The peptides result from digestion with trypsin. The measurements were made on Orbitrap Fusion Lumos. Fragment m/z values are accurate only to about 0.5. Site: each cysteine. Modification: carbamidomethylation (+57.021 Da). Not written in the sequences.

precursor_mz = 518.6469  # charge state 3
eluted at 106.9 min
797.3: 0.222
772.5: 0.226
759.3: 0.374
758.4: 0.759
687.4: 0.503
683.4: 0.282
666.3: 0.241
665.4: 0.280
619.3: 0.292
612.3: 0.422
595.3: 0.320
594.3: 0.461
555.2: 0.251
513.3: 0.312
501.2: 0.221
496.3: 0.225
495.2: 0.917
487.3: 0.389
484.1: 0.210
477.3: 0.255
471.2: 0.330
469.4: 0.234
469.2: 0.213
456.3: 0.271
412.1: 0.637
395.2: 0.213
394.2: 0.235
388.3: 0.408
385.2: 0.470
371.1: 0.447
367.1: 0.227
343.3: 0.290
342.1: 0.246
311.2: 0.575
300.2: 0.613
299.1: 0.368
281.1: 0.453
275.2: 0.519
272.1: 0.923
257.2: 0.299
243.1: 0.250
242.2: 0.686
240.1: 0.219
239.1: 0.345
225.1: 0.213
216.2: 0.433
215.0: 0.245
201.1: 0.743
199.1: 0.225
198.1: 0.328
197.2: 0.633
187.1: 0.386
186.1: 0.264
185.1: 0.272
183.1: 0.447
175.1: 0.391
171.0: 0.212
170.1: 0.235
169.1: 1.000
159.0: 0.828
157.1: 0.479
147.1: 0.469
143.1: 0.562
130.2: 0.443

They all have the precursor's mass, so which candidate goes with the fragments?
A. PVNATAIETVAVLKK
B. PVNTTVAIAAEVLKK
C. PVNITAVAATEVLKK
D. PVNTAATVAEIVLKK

B = PVNTTVAIAAEVLKK. The number of matched b and y ions is 8 for A, 12 for B, 7 for C and 8 for D.

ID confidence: near certain
Matched peaks:
| m/z | ion |
|---|---|
| 147.1 | y1 |
| 169.1 | a2 |
| 197.2 | b2 |
| 257.2 | y2-H2O or b5 2+ |
| 275.2 | y2 |
| 311.2 | b3 |
| 342.1 | b7 2+ or y10-H2O 3+ |
| 388.3 | y3 |
| 394.2 | b4-H2O |
| 412.1 | b4 |
| 469.4 | y4-H2O |
| 487.3 | y4 |
| 513.3 | b5 |
| 594.3 | b6-H2O |
| 612.3 | b6 |
| 665.4 | b7-H2O |
| 683.4 | b7 |
| 687.4 | y6 |
| 758.4 | y7 |
| 759.3 | y7 M+1 |